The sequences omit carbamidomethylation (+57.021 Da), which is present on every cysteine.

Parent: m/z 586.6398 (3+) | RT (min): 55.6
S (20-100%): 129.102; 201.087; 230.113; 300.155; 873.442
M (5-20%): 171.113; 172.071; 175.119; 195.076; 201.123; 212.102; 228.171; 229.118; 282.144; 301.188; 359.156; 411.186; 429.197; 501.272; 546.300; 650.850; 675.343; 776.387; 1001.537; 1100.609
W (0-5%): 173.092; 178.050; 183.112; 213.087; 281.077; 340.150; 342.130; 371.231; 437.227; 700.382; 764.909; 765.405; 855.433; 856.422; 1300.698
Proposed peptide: TQEVAEVKPTEGSINR
Estimated confidence: 99%
Elemental formula: C73H124N22O28; Error: +1.2 ppm; Precursor neutral mass: 1756.898 Da
Matched peaks: 171.113 -> VA internal, 173.092 -> AE-CO internal, 175.119 -> y1, 183.112 -> SI-H2O internal, 201.087 -> AE internal, 201.123 -> SI internal, 212.102 -> b2-H2O, 213.087 -> b2-NH3, 228.171 -> VK internal, 229.118 -> EV internal, 230.113 -> b2, 282.144 -> EVA-H2O internal, 300.155 -> EVA internal, 342.130 -> b3-NH3, 359.156 -> b3, 429.197 -> EVAE internal, 437.227 -> y8²⁺, 501.272 -> y9²⁺, 546.300 -> y5, 650.850 -> y12²⁺, 675.343 -> y6, 700.382 -> y13²⁺, 764.909 -> y14²⁺, 765.405 -> y14²⁺ isotope, 776.387 -> y7, 855.433 -> y8-H2O, 856.422 -> y8-NH3, 873.442 -> y8, 1001.537 -> y9, 1100.609 -> y10, 1300.698 -> y12

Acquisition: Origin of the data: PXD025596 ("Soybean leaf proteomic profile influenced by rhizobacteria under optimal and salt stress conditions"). The biological material was derived from Glycine max. Recorded for this sample: material: leaf; setting: growth chamber, vermiculite; time: 28 days after planting. The peptides come from proteins digested with trypsin. Analysis was carried out on Q Exactive HF.